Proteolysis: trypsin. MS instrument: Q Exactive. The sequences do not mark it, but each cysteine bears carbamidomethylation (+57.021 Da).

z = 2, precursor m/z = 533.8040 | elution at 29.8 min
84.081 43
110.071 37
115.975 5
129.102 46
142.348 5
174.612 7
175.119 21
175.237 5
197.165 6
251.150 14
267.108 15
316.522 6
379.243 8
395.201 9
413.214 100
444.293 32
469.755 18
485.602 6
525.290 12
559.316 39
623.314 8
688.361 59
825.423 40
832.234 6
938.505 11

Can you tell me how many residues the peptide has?
A total of 9 residues.

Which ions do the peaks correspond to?
immonium K-NH3 = 84.081, immonium H = 110.071, y1 = 175.119, int. LH = 251.150, int. HE = 267.108, b3 = 379.243, y7²⁺ = 413.214, y4 = 444.293, y8²⁺ = 469.755, precursor-NH3²⁺ = 525.290, y5 = 559.316, b5 = 623.314, y6 = 688.361, y7 = 825.423, y8 = 938.505

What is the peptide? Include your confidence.
KLHEN[+0.9840]GVLR (99%)

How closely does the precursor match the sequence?
The mass error is +0.3 ppm, as the calculated m/z is 533.8038.

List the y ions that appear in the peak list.
y1, y4, y5, y6, y7 and y8.

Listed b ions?
b3 and b5.